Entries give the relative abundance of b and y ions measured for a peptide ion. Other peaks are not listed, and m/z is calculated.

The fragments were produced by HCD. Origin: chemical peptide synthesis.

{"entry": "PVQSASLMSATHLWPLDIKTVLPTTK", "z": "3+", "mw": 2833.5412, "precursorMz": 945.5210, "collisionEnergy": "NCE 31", "peakList": [[147.113, 11, "y1"], [197.128, 83, "b2"], [248.160, 11, "y2"], [325.187, 88, "b3"], [349.208, 8, "y3"], [412.219, 28, "b4"], [446.261, 100, "y4"], [483.256, 15, "b5"], [559.345, 30, "y5"], [570.288, 12, "b6"], [605.798, 39, "b12²⁺"], [658.413, 9, "y6"], [662.340, 21, "b13²⁺"], [683.372, 10, "b7"], [756.445, 13, "y13²⁺"], [759.461, 19, "y7"], [814.413, 8, "b8"], [881.517, 16, "y15²⁺"], [887.556, 8, "y8"], [901.445, 6, "b9"], [917.961, 8, "b17²⁺"], [967.559, 10, "y17²⁺"], [1011.075, 14, "y18²⁺"], [1073.530, 7, "b11"], [1133.137, 6, "y20²⁺"], [1138.609, 11, "b21²⁺"], [1212.172, 11, "y22²⁺"], [1255.688, 12, "y23²⁺"], [1319.717, 10, "y24²⁺"], [1323.673, 13, "b13"], [1325.804, 76, "y12"], [1509.752, 7, "b14"], [1511.883, 30, "y13"], [1624.967, 8, "y14"]]}

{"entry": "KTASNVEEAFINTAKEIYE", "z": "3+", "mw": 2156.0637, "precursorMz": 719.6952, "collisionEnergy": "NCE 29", "peakList": [[148.060, 70, "y1"], [230.150, 1, "b2"], [301.187, 3, "b3"], [311.124, 100, "y2"], [365.690, 4, "b7²⁺"], [388.219, 1, "b4"], [424.208, 2, "y3"], [430.211, 17, "b8²⁺"], [465.730, 22, "b9²⁺"], [484.240, 1, "y8²⁺"], [502.262, 5, "b5"], [539.264, 9, "b10²⁺"], [540.782, 2, "y9²⁺"], [553.250, 1, "y4"], [595.806, 3, "b11²⁺"], [601.330, 16, "b6"], [652.828, 1, "b12²⁺"], [681.345, 14, "y5"], [703.352, 9, "b13²⁺"], [730.373, 15, "b7"], [738.870, 1, "b14²⁺"], [752.383, 21, "y6"], [802.918, 4, "b15²⁺"], [853.430, 19, "y7"], [859.416, 27, "b8"], [867.439, 86, "b16²⁺"], [923.981, 57, "b17²⁺"], [930.453, 55, "b9"], [967.473, 35, "y8"], [1005.513, 9, "b18²⁺"], [1077.521, 50, "b10"], [1080.557, 9, "y9"], [1190.605, 14, "b11"], [1227.626, 3, "y10"], [1304.648, 3, "b12"], [1405.696, 2, "b13"], [1476.733, 2, "b14"]]}

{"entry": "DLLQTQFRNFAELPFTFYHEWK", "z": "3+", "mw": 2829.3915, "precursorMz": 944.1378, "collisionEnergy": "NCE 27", "peakList": [[147.113, 4, "y1"], [229.118, 29, "b2"], [333.192, 10, "y2"], [342.202, 15, "b3"], [462.235, 3, "y3"], [470.261, 4, "b4"], [558.793, 6, "b9²⁺"], [571.309, 6, "b5"], [579.274, 4, "y8²⁺"], [599.294, 6, "y4"], [627.801, 72, "y9²⁺"], [632.328, 20, "b10²⁺"], [667.846, 20, "b11²⁺"], [684.343, 13, "y10²⁺"], [699.367, 4, "b6"], [732.367, 35, "b12²⁺"], [762.357, 11, "y5"], [788.910, 5, "b13²⁺"], [909.425, 12, "y6"], [1010.473, 16, "y7"], [1066.523, 8, "y16²⁺"], [1116.580, 6, "b9"], [1130.552, 6, "y17²⁺"], [1157.542, 12, "y8"], [1181.076, 15, "y18²⁺"], [1245.105, 15, "y19²⁺"], [1249.611, 5, "b20²⁺"], [1254.594, 100, "y9"], [1263.648, 5, "b10"], [1301.647, 5, "y20²⁺"], [1334.685, 4, "b11"], [1367.678, 8, "y10"], [1463.728, 27, "b12"], [1496.721, 5, "y11"], [1576.812, 25, "b13"]]}

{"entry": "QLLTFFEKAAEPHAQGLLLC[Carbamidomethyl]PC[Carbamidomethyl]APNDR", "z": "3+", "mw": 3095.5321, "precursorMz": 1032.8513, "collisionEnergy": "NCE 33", "peakList": [[175.119, 50, "y1"], [242.150, 53, "b2"], [290.146, 4, "y2"], [355.234, 32, "b3"], [415.185, 4, "y7²⁺"], [456.282, 9, "b4"], [501.242, 36, "y4"], [572.279, 16, "y5"], [732.309, 5, "y6"], [756.896, 5, "b13²⁺"], [829.362, 100, "y7"], [879.461, 4, "b7"], [884.954, 5, "b16²⁺"], [909.941, 20, "y16²⁺"], [989.393, 67, "y8"], [1045.499, 9, "y19²⁺"], [1078.593, 5, "b9"], [1102.477, 56, "y9"], [1109.546, 14, "y20²⁺"], [1149.630, 5, "b10"], [1174.068, 5, "y21²⁺"], [1215.561, 43, "y10"], [1247.602, 10, "y22²⁺"], [1278.673, 8, "b11"], [1321.136, 4, "y23²⁺"], [1328.645, 12, "y11"], [1371.660, 6, "y24²⁺"], [1385.666, 48, "y12"], [1428.202, 4, "y25²⁺"], [1513.725, 35, "y13"], [1584.762, 32, "y14"], [1818.874, 24, "y16"]]}

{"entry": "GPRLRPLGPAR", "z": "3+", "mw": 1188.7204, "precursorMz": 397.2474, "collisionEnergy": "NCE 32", "peakList": [[155.081, 12, "b2"], [172.108, 9, "y3²⁺"], [175.119, 52, "y1"], [200.619, 5, "y4²⁺"], [246.156, 6, "y2"], [257.161, 2, "y5²⁺"], [290.688, 40, "b5²⁺"], [305.687, 15, "y6²⁺"], [311.183, 12, "b3"], [339.214, 2, "b6²⁺"], [343.209, 24, "y3"], [383.738, 13, "y7²⁺"], [395.756, 4, "b7²⁺"], [400.230, 100, "y4"], [424.267, 52, "b4"], [440.280, 54, "y8²⁺"], [472.793, 8, "b9²⁺"], [508.312, 28, "b10²⁺"], [513.314, 25, "y5"], [518.330, 4, "y9²⁺"], [610.367, 44, "y6"]]}

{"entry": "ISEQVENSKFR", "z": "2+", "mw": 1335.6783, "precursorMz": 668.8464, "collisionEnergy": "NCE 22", "peakList": [[175.119, 14, "y1"], [201.123, 11, "b2"], [322.187, 16, "y2"], [330.166, 5, "b3"], [440.238, 2, "y7²⁺"], [450.282, 6, "y3"], [458.225, 19, "b4"], [504.267, 27, "y8²⁺"], [537.314, 9, "y4"], [557.293, 16, "b5"], [568.788, 75, "y9²⁺"], [612.304, 100, "y10²⁺"], [651.357, 27, "y5"], [686.336, 8, "b6"], [780.400, 48, "y6"], [800.378, 3, "b7"], [879.468, 25, "y7"], [887.411, 2, "b8"], [1007.527, 13, "y8"], [1015.505, 3, "b9"], [1136.569, 9, "y9"], [1162.574, 5, "b10"], [1223.601, 5, "y10"]]}